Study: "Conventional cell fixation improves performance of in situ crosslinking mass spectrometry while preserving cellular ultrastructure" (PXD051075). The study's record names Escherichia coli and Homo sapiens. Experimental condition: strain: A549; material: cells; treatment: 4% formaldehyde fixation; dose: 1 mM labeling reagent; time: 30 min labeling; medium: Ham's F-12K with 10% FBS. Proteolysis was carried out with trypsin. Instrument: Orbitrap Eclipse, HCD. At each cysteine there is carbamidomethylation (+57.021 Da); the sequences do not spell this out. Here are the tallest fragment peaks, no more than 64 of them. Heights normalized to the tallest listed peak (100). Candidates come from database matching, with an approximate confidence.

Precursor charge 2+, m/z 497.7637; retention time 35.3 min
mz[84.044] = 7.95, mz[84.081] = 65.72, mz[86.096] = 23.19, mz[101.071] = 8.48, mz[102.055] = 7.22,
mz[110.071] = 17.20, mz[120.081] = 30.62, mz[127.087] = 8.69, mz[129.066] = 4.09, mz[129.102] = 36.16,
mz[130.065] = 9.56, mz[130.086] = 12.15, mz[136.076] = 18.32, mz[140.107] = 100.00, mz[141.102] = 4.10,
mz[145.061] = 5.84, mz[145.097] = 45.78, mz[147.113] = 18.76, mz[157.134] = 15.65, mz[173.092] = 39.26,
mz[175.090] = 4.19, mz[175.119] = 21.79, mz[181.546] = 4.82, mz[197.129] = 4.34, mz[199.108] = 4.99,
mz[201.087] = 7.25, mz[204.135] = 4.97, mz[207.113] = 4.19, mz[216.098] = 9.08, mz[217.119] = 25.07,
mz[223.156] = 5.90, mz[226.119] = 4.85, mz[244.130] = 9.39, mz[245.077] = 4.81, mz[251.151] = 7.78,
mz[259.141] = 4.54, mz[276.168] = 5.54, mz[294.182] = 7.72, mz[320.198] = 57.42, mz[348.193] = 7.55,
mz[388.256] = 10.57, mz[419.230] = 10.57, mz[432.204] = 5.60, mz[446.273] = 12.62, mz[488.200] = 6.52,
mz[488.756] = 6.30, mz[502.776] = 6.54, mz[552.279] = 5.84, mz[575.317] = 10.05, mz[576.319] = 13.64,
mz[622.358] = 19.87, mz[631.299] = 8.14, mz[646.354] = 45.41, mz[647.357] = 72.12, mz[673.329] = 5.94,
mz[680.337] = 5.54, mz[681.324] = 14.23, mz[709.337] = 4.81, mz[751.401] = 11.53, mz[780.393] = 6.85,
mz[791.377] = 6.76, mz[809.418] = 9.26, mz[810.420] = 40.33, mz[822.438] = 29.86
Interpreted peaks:
147.11  y1
204.14  y2
388.26  y3
622.36  y5
751.40  y6
822.44  y7
173.09  b2
244.13  b3
129.10  y1-H2O
130.09  y1-NH3
226.12  b3-H2O
145.10  a2
488.76  parent-H2O++
419.23  internal SFK[Propionyl]
84.04  E-H2O immonium
84.08  K-NH3 immonium
102.06  E immonium
120.08  F immonium
Sequence: TAAESFK[Propionyl]GK
Confidence in the match: fairly high
PTMs: propionylation on K7 | Calculated monoisotopic mass: 993.5131 Da | Precursor mass error: -0.3 ppm | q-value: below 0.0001 | Protein match: Protein disulfide-isomerase (P4HB, P07237) | Location: 277-285 | Organism: Homo sapiens | Measured neutral mass: 993.513 Da